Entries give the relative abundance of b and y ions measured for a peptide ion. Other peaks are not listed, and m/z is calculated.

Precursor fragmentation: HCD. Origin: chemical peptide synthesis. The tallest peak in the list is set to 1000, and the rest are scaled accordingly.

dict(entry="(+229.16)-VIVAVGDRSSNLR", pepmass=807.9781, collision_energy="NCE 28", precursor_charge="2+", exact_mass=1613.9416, mzs=np.array([175.119, 288.203, 329.239, 366.709, 402.246, 442.323, 489.278, 502.268, 520.327, 537.786, 541.391, 576.310, 587.320, 612.428, 643.862, 664.380, 711.497, 720.922, 732.411, 768.518, 847.438, 883.545, 904.460, 1003.528, 1039.646, 1074.565, 1173.633, 1213.710, 1286.718, 1327.753, 1440.837]), intensities=np.array([520, 80, 1000, 90, 40, 690, 70, 20, 50, 40, 530, 380, 40, 490, 100, 110, 260, 260, 720, 100, 60, 660, 60, 40, 50, 90, 110, 30, 110, 90, 340]), annotation=["y1", "y2", "b1", "y6 2+", "y3", "b2", "y4", "y9 2+", "b8 2+", "y10 2+", "b3", "y5", "y11 2+", "b4", "y12 2+", "b11 2+", "b5", "b12 2+", "y6", "b6", "y7", "b7", "y8", "y9", "b8", "y10", "y11", "b10", "y12", "b11", "b12"])

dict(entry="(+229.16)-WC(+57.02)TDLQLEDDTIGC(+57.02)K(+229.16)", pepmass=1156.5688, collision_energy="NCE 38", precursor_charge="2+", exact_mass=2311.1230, mzs=np.array([376.276, 416.250, 536.306, 576.280, 593.328, 677.328, 706.412, 792.355, 807.460, 905.439, 922.487, 1033.497, 1037.513, 1146.582, 1166.556, 1275.624, 1279.640, 1390.651, 1505.678, 1520.783]), intensities=np.array([400, 350, 220, 250, 720, 100, 200, 1000, 380, 230, 300, 370, 120, 70, 110, 40, 110, 110, 60, 60]), annotation=["y1", "b1", "y2", "b2", "y3", "b3", "y4", "b4", "y5", "b5", "y6", "b6", "y7", "b7", "y8", "b8", "y9", "b9", "b10", "y11"])

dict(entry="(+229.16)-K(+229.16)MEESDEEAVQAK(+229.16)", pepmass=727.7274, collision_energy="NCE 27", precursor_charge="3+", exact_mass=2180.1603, mzs=np.array([288.189, 337.724, 359.738, 376.276, 424.259, 447.313, 488.781, 532.297, 575.371, 589.810, 654.331, 674.440, 718.853, 745.477, 754.371, 803.905, 867.935, 874.520, 903.453, 1003.562, 1118.589, 1178.613, 1205.621, 1436.698, 1507.735, 1606.803]), intensities=np.array([50, 40, 20, 210, 70, 380, 90, 40, 580, 450, 240, 230, 580, 180, 1000, 750, 350, 70, 150, 160, 20, 30, 20, 20, 50, 30]), annotation=["y3 2+", "y4 2+", "b2 2+", "y1", "b3 2+", "y2", "b4 2+", "b5 2+", "y3", "b6 2+", "b7 2+", "y4", "b8 2+", "y5", "b9 2+", "b10 2+", "b11 2+", "y6", "b12 2+", "y7", "y8", "b6", "y9", "b8", "b9", "b10"])

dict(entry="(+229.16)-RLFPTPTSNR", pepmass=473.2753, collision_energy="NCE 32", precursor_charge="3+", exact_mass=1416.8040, mzs=np.array([175.119, 193.639, 250.181, 287.651, 289.162, 323.716, 372.242, 376.194, 386.271, 422.766, 477.242, 499.355, 521.816, 565.332, 574.294, 622.353, 646.424, 675.342, 772.395, 844.524, 919.463, 1032.547]), intensities=np.array([290, 100, 50, 180, 20, 110, 120, 80, 40, 260, 170, 20, 130, 100, 1000, 190, 50, 130, 210, 50, 50, 30]), annotation=["y1", "b1 2+", "b2 2+", "y5 2+", "y2", "b3 2+", "b4 2+", "y3", "b1", "b5 2+", "y4", "b2", "b7 2+", "b8 2+", "y5", "b9 2+", "b3", "y6", "y7", "b5", "y8", "y9"])

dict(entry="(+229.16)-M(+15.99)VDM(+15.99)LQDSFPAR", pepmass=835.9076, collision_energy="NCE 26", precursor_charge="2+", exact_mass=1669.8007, mzs=np.array([175.119, 343.209, 377.206, 476.274, 490.277, 577.309, 591.301, 692.336, 738.336, 820.395, 851.420, 933.479, 979.479, 1080.514, 1094.506, 1181.538, 1195.541, 1294.610, 1328.606, 1496.696]), intensities=np.array([140, 130, 200, 70, 70, 1000, 320, 50, 20, 40, 20, 40, 20, 230, 250, 20, 60, 80, 70, 30]), annotation=["y1", "y3", "b1", "b2", "y4", "y5", "b3", "y6", "b4", "y7", "b5", "y8", "b6", "y9", "b7", "b8", "y10", "y11", "b9", "b11"])